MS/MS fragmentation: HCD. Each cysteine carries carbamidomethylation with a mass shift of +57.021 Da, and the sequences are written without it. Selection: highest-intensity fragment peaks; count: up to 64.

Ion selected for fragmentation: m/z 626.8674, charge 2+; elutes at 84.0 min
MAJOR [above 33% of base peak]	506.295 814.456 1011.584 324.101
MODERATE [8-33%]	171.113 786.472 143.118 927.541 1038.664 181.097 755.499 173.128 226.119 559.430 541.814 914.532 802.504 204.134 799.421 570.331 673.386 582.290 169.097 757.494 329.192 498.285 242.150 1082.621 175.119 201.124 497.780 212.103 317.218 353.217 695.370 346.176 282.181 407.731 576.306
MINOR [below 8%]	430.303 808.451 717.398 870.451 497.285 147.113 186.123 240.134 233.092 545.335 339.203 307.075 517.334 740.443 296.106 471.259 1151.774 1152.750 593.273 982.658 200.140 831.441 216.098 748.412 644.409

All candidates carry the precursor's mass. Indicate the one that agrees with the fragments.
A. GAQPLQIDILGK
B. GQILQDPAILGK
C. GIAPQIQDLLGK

GIAPQIQDLLGK, choice C.

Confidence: 99%
Fragment matches: 143.118 (a2), 147.113 (y1), 169.097 (internal AP), 171.113 (b2), 186.123 (y2-H2O), 204.134 (y2), 226.119 (internal PQ), 242.150 (b3), 282.181 (internal IAP), 317.218 (y3), 339.203 (b4), 430.303 (y4), 497.285 (y9-H2O++), 497.780 (y9-NH3++), 498.285 (y9-NH3++ iso1), 506.295 (y9++), 541.814 (y10++), 545.335 (y5), 582.290 (internal PQIQD), 673.386 (y6), 695.370 (internal PQIQDL), 786.472 (y7), 914.532 (y8), 1011.584 (y9), 1082.621 (y10)